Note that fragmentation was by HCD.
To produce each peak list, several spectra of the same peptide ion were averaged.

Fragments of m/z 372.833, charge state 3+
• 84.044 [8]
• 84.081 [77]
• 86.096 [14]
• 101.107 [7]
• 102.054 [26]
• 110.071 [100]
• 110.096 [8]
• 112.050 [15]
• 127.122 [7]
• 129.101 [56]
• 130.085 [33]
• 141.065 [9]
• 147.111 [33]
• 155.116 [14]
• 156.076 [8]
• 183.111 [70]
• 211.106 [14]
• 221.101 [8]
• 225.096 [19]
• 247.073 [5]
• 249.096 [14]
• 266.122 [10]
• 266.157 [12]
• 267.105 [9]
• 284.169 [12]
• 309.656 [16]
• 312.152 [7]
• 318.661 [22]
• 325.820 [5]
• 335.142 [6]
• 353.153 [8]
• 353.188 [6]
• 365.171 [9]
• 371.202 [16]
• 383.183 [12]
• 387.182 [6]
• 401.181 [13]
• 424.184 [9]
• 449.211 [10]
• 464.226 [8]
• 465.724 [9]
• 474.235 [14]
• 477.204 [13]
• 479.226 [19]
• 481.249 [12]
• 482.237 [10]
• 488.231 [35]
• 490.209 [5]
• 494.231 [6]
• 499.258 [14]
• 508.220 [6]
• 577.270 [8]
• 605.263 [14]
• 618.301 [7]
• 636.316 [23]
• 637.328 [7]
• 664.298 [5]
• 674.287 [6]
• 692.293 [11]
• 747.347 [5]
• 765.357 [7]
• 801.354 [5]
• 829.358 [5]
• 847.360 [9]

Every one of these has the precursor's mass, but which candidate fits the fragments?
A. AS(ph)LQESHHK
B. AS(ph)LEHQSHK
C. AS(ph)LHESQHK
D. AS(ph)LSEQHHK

It is B, AS(ph)LEHQSHK.

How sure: 0.99
Explained peaks: 110.071 H immonium | 84.081 K-NH3 immonium | 129.101 y1-H2O | 147.111 y1 | 130.085 y1-NH3 | 102.054 E immonium | 636.316 y5 | 318.661 y5++ | 371.202 y3 | 309.656 y5-H2O++ | 499.258 y4 | 86.096 L/I immonium | 474.235 y8-H3PO4++ | 383.183 y6++ | 284.169 y2 | 481.249 y4-H2O | 266.157 y2-H2O | 141.065 b2-H3PO4 | 84.044 E-H2O immonium | 353.153 internal HQS | 101.107 K immonium | 765.357 y6 | 637.328 y5 isotope | 618.301 y5-H2O | 335.142 internal HQS-H2O | 353.188 y3-H2O | 747.347 y6-H2O | 490.209 internal HQSH